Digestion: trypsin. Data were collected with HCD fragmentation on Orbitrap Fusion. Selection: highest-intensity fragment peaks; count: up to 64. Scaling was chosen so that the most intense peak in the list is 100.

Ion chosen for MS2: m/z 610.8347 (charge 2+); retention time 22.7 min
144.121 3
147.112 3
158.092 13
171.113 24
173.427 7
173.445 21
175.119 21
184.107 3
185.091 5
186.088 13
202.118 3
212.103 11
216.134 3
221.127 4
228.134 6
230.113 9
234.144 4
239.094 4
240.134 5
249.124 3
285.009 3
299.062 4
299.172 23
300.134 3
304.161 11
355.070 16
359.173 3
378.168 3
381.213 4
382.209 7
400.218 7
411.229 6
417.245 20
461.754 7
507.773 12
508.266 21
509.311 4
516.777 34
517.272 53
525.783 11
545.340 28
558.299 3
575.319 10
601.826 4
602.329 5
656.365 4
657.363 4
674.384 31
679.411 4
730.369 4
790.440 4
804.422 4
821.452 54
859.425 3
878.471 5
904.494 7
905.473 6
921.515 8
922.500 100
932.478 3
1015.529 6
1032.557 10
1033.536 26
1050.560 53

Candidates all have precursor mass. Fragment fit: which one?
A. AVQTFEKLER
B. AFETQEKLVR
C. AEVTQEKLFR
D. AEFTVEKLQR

AVQTFEKLER, choice A.

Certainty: secure
Explained peaks: {"y_1-NH3": 158.09, "b_2": 171.11, "y_1": 175.12, "internal QT-CO": 202.12, "internal QT-H2O": 212.10, "internal TF-CO": 221.13, "internal VQ": 228.13, "internal QT": 230.11, "internal TF": 249.12, "b_3": 299.17, "y_2": 304.16, "internal TFE": 378.17, "b_4-H2O": 382.21, "b_4": 400.22, "y_6 2+": 411.23, "y_3": 417.25, "y_7 2+": 461.75, "y_8-H2O 2+": 516.78, "y_8-NH3 2+": 517.27, "y_8 2+": 525.78, "y_4": 545.34, "y_9 2+": 575.32, "parent-H2O 2+": 601.83, "parent-H2O 2+ M+1": 602.33, "y_5-NH3": 657.36, "y_5": 674.38, "b_7": 804.42, "y_6": 821.45, "y_7-H2O": 904.49, "y_7-NH3": 905.47, "y_7": 922.50, "y_8-H2O": 1032.56, "y_8-NH3": 1033.54, "y_8": 1050.56}